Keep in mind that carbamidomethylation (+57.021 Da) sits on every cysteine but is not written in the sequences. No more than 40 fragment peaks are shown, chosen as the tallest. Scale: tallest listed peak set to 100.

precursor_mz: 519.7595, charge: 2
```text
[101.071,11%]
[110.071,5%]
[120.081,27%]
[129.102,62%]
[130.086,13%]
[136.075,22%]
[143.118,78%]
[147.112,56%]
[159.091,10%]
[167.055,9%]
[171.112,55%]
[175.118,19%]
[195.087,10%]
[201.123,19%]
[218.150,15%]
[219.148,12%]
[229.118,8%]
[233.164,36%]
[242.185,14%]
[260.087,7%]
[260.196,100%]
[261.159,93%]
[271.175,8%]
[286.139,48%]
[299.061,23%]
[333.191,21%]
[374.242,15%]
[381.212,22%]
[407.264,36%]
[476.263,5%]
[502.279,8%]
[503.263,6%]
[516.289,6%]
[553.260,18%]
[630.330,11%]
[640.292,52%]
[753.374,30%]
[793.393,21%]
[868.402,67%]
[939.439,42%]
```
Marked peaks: 147.112 [y1 +K], 218.150 [y2 +A], 381.212 [y3 +Y], 553.260 [y5 +GD], 640.292 [y6 +S], 753.374 [y7 +L], 868.402 [y8 +D], 939.439 [y9 +A], 171.112 [b2 +VA], 286.139 [b3 +D], 129.102 [y1-H2O], 130.086 [y1-NH3], 201.123 [y2-NH3], 143.118 [a2], 229.118 [internal DL], 260.087 [internal SGD], 136.075 [immonium Y]
Suggested sequence: VADLSGDYAK
Match confidence: 99%
Mods: none
Calculated mass: 1037.5029 Da
Error: +1.4 ppm
Intensity explained: 55%
Protein match: Staphylococcal nuclease domain-containing protein 1 (LOC116289914, A0A6P8HJE2)
Position in protein: 491-500
Residues whose order the peaks leave open: G6-D7

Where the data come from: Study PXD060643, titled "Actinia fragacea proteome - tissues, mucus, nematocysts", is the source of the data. The sample analysed here came from Actinia fragacea. Experimental condition: material: nematocysts; extract: SDT buffer protein extract, trypsin digest. The digestion used trypsin. Spectrometer: Q Exactive HF.